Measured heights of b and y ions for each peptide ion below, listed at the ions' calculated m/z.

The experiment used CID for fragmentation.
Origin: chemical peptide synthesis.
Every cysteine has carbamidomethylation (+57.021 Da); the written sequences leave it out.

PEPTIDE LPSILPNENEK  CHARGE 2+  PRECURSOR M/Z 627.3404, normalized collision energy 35
211.14=40 [b2]
298.18=90 [b3]
365.67=70 [y6(2+)]
390.20=20 [y3]
411.26=200 [b4]
422.21=60 [y7(2+)]
478.76=30 [y8(2+)]
519.24=40 [y4]
522.27=20 [y9(2+)]
524.34=210 [b5]
570.80=720 [y10(2+)]
730.34=1000 [y6]
843.42=430 [y7]
864.48=20 [b8]
956.50=90 [y8]
1043.54=250 [y9]
1107.57=30 [b10]
1140.59=20 [y10]

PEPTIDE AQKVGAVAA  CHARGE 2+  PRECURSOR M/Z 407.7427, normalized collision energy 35
161.09=110 [y2]
200.10=170 [b2]
260.16=30 [y3]
278.17=30 [b6(2+)]
308.19=30 [y7(2+)]
328.20=670 [b3]
331.20=140 [y4]
363.22=1000 [b8(2+)]
372.22=820 [y8(2+)]
388.22=40 [y5]
427.27=40 [b4]
484.29=40 [b5]
487.29=80 [y6]
555.32=90 [b6]
615.38=450 [y7]
654.39=220 [b7]
725.43=80 [b8]

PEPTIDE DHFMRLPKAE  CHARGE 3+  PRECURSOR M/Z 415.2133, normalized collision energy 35
148.06=130 [y1]
219.10=70 [y2]
253.09=290 [b2]
344.16=90 [b5(2+)]
347.19=20 [y3]
357.22=70 [y6(2+)]
400.16=110 [b3]
400.70=120 [b6(2+)]
422.74=130 [y7(2+)]
444.25=90 [y4]
449.22=30 [b7(2+)]
496.27=1000 [y8(2+)]
513.27=130 [b8(2+)]
531.20=40 [b4]
548.79=180 [b9(2+)]
557.33=30 [y5]
564.80=40 [y9(2+)]

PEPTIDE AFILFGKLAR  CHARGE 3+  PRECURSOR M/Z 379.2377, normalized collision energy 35
219.11=120 [b2]
332.20=20 [b3]
346.22=30 [y6(2+)]
402.76=130 [y7(2+)]
459.30=1000 [y8(2+)]
532.83=50 [y9(2+)]

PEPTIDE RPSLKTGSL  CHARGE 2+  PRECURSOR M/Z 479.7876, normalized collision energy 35
219.13=170 [y2]
254.16=190 [b2]
276.16=40 [y3]
291.69=10 [b5(2+)]
341.19=100 [b3]
342.21=140 [b6(2+)]
353.21=20 [y7(2+)]
370.72=170 [b7(2+)]
377.20=120 [y4]
401.74=90 [y8(2+)]
414.24=940 [b8(2+)]
454.28=460 [b4]
505.30=80 [y5]
582.37=1000 [b5]
618.38=40 [y6]
683.42=220 [b6]
705.41=70 [y7]
740.44=210 [b7]
802.47=340 [y8]
827.47=20 [b8]

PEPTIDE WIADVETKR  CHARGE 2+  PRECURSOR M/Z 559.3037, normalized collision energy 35
175.12=50 [y1]
300.17=170 [b2]
303.21=10 [y2]
316.69=60 [y5(2+)]
371.21=40 [b3]
404.26=60 [y3]
409.72=190 [y7(2+)]
466.26=90 [y8(2+)]
472.25=20 [b8(2+)]
486.23=80 [b4]
533.30=140 [y4]
585.30=20 [b5]
632.37=160 [y5]
714.35=20 [b6]
747.40=180 [y6]
818.44=1000 [y7]
931.52=40 [y8]
943.49=20 [b8]

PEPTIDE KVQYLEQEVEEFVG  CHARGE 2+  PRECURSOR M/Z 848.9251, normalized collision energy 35
356.23=10 [b3]
519.29=30 [b4]
580.26=20 [y5]
623.82=20 [b10(2+)]
632.38=70 [b5]
679.33=20 [y6]
688.34=140 [b11(2+)]
761.87=670 [b12(2+)]
808.37=20 [y7]
811.41=1000 [b13(2+)]
889.48=20 [b7]
936.43=20 [y8]
1018.52=20 [b8]
1065.47=20 [y9]
1117.59=50 [b9]
1246.63=40 [b10]
1375.67=60 [b11]
1522.74=20 [b12]

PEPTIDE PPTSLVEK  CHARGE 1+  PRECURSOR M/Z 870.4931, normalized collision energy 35
276.16=20 [y2]
296.16=100 [b3]
375.22=50 [y3]
383.19=130 [b4]
488.31=70 [y4]
496.28=480 [b5]
575.34=120 [y5]
595.34=760 [b6]
676.39=160 [y6]
724.39=1000 [b7]
773.44=290 [y7]

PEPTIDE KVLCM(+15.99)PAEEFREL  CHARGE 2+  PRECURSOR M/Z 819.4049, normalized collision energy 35
417.25=56 [y3]
564.31=500 [y4]
648.32=56 [b5]
649.28=111 [y10(2+)]
689.34=222 [b11(2+)]
693.36=222 [y5]
705.82=111 [y11(2+)]
753.86=278 [b12(2+)]
755.36=111 [y12(2+)]
945.45=111 [b8]
990.49=1000 [y8]
1074.50=278 [b9]
1137.52=167 [y9]
1297.56=167 [y10]
1410.64=167 [y11]